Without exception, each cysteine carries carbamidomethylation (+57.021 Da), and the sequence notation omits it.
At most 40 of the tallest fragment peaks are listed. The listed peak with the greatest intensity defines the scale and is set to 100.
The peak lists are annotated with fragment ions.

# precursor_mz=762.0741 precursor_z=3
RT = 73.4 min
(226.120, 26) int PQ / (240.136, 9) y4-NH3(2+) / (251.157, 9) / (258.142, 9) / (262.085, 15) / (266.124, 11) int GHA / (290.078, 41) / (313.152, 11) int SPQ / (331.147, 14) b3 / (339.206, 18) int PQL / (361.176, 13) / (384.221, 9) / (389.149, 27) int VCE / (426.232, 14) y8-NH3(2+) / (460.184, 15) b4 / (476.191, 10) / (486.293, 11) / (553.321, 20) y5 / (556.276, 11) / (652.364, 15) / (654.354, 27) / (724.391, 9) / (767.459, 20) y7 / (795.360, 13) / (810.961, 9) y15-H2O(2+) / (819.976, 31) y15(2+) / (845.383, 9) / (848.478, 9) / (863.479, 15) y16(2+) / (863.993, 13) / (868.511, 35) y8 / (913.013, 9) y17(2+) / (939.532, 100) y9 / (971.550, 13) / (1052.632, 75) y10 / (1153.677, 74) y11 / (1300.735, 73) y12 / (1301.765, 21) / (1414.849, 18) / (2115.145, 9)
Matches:
#1 AVCEVSPQLFTIATLTGHAIR (firm, 99%)
Modifications: only the fixed ones | Formula: C101H166N28O30S | Calculated monoisotopic mass: 2283.2045 Da | Precursor mass error: -1.8 ppm | Share of listed intensity explained: 68% | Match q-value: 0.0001

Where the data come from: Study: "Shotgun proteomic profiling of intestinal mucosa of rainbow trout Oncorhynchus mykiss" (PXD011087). The sample derives from Oncorhynchus mykiss. Recorded for this sample: material: posterior intestinal mucosa; treatment: Yersinia ruckeri biotype 1 (CSF007-82) bath exposure; time: 3 days post exposure; extract: FASP tryptic digest. Peptides were generated by digestion with trypsin. Acquired on TripleTOF 5600.